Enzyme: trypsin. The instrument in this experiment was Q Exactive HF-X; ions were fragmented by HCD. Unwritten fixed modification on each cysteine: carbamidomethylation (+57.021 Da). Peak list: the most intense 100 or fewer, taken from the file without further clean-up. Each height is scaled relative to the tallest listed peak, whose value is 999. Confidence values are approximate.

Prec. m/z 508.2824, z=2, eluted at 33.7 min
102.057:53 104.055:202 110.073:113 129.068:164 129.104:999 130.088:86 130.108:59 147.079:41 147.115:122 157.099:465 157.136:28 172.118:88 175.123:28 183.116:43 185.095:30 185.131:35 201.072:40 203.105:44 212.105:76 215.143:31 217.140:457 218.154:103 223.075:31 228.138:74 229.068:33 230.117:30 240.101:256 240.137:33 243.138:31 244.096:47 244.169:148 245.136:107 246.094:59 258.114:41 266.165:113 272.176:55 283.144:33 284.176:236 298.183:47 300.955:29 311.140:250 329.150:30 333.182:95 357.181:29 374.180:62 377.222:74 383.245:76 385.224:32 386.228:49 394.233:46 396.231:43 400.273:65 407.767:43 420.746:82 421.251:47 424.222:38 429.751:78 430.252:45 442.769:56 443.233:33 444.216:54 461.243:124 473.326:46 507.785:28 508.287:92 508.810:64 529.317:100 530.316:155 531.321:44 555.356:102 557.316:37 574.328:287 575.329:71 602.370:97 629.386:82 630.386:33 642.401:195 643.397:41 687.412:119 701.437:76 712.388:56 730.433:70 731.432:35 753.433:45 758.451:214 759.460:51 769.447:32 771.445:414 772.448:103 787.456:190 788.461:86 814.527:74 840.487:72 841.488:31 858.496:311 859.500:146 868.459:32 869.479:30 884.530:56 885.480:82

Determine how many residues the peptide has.
Its length is 9 residues.

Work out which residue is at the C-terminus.
Lysine, symbol K.

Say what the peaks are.
147.115 is y1+ +K, 218.154 is y2+ +A, 333.182 is y3+ +D, 461.243 is y4+ +Q, 574.328 is y5+ +L, 687.412 is y6+ +L, 758.451 is y7+ +A, 258.114 is b2+ +EQ, 329.150 is b3+ +A, 129.104 is y1-H2O+, 130.088 is y1-NH3+, 443.233 is y4-H2O+, 444.216 is y4-NH3+, 869.479 is y8-NH3+, 240.101 is b2-H2O+, 311.140 is b3-H2O+, 424.222 is b4-H2O+, 102.057 is a1+, 230.117 is a2+, 130.108 is y1-H2O+ isotope, 575.329 is y5+ isotope, 759.460 is y7+ isotope

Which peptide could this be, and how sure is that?
- EQALLQDAK | 99%
Apparently also in the isolation window: MIEIEKPR (2+, m/z 508.29): 175.123 is y1+, 245.136 is b2+, 272.176 is y2+, 374.180 is b3+, 400.273 is y3+, 529.317 is y4+, 642.401 is y5+, 771.445 is y6+, 884.530 is y7+